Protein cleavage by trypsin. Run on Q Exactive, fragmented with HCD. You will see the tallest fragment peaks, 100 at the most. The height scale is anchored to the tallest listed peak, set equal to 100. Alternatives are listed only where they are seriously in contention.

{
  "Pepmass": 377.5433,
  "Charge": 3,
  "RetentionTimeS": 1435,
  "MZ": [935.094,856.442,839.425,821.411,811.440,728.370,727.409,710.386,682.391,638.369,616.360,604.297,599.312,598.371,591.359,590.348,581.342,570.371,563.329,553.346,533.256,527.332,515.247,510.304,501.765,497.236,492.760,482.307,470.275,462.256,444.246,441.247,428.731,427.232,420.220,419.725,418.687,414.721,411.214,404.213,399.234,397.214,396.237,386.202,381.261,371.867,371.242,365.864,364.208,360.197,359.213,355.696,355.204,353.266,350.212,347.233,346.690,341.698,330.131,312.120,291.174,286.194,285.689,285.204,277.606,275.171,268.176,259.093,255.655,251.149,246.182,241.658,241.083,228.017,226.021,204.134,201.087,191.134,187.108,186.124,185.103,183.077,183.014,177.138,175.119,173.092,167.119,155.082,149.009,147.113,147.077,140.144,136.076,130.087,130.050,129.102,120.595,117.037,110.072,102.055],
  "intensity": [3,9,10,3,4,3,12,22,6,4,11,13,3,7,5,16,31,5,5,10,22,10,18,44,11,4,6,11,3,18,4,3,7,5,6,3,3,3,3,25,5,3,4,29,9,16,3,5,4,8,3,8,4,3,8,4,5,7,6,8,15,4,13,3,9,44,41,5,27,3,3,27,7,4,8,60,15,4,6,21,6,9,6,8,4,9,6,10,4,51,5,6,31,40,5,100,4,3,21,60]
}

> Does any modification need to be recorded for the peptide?
No, none.

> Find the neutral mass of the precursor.
Applying (m/z − 1.00728) × 3 yields 1129.608 Da.

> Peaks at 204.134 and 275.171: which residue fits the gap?
The residue mass of alanine (A) is 71.037, which matches the gap of 71.037.

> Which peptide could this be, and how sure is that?
KRLEAEEAGK
Confidence: 99%
Close rivals: n/a

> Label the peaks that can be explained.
[(129.102, "y1-H2O"), (102.055, "immonium E"), (204.134, "y2"), (147.113, "y1"), (275.171, "y3"), (510.304, "b4-NH3"), (268.176, "b2-NH3"), (130.087, "y1-NH3"), (581.342, "b5-NH3"), (386.202, "y4-H2O"), (255.655, "b4-NH3²⁺"), (404.213, "y4"), (533.256, "y5"), (710.386, "b6-NH3"), (186.124, "y2-H2O"), (515.247, "y5-H2O"), (371.867, "precursor-NH3³⁺"), (291.174, "b5-NH3²⁺"), (201.087, "internal EA"), (604.297, "y6"), (727.409, "b6"), (501.765, "y9²⁺"), (839.425, "b7-NH3"), (527.332, "b4"), (173.092, "internal EA-CO"), (183.077, "internal EA-H2O"), (381.261, "b3-NH3"), (355.696, "b6-NH3²⁺"), (312.120, "internal EAE-H2O"), (241.083, "internal EE-H2O"), (598.371, "b5"), (428.731, "b7²⁺"), (420.220, "b7-NH3²⁺"), (187.108, "y2-NH3"), (330.131, "internal EAE"), (492.760, "b9²⁺"), (259.093, "internal EE"), (399.234, "internal RLE"), (570.371, "a5"), (355.204, "b6-H2O²⁺"), (364.208, "b6²⁺"), (191.134, "b3-NH3²⁺"), (470.275, "internal RLEA"), (285.204, "b2"), (419.725, "b7-H2O²⁺")]